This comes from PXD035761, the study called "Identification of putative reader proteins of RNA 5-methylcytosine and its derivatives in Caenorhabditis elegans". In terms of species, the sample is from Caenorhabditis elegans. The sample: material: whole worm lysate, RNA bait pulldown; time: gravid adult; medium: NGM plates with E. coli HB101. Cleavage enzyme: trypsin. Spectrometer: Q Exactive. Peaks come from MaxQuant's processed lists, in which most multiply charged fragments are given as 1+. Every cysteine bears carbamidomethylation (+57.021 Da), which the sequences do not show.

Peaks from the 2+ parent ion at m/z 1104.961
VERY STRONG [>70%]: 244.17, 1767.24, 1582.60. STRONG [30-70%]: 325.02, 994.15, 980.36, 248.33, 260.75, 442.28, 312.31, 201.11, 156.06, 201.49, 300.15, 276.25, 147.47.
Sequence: AVEVNNDSDDNEEQYENPK
Probability correct: 0.60
Assigned peaks:
ion	m/z
y2	244.17
b3	300.15
y13	1582.60